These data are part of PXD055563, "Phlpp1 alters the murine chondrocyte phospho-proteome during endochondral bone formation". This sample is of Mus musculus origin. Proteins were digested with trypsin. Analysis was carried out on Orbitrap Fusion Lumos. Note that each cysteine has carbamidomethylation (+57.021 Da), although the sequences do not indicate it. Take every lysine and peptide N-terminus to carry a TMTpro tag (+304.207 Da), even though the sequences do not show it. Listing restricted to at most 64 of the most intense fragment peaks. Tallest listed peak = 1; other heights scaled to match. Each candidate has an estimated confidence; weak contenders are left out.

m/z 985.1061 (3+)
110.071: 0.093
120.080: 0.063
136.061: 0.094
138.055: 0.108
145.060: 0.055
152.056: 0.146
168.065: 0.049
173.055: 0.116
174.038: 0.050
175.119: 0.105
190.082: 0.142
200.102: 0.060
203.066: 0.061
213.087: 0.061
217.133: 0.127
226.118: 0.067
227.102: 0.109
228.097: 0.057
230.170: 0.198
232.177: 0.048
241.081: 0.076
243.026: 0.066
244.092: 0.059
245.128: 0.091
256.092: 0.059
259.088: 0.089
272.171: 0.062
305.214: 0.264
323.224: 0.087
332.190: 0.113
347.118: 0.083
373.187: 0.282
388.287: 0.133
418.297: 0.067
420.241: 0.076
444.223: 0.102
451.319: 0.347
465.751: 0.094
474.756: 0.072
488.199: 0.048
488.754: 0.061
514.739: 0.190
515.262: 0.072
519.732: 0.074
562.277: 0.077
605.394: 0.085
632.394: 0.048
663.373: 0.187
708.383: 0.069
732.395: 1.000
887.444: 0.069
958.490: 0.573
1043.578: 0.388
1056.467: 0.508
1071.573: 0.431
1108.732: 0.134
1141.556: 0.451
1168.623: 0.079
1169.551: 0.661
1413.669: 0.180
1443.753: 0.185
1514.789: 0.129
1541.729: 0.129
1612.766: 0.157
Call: RSDS(+79.97)PEIPFQAATGSSDGLDSSSSGN
How sure: 90%
Theoretical neutral mass: 2952.2947 Da
Precursor mass error: +0.6 ppm
Share of listed intensity explained: 65%
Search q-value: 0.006
Observed mass: 2952.296 Da
Peptide ends: one end was not made by the enzyme
Stretches of unproven order: R1-D3, S4-E6, P8-F9, A12-S24, G25-N26
Ion assignments: b4-H3PO4 = 732.40, b7 = 1169.55, b6-H3PO4 = 958.49, b6 = 1056.47, a7 = 1141.56, b7-H3PO4 = 1071.57, int PFQ = 373.19, intact tag = 305.21, b3 = 663.37, b10-H3PO4 = 1443.75, b9 = 1413.67, b11 = 1612.77, y2 = 190.08, b11-H3PO4 = 1514.79, b10 = 1541.73, int PF-CO = 217.13, y2-NH3 = 173.06, b3(2+) = 332.19, int PE = 227.10, int PFQA = 444.22, int PF = 245.13, y4-NH3 = 347.12, b8-H3PO4 = 1168.62, b6-H2O(2+) = 519.73, int PFQAA = 515.26, immonium F = 120.08, int SD = 203.07, int QA = 200.10, int GS = 145.06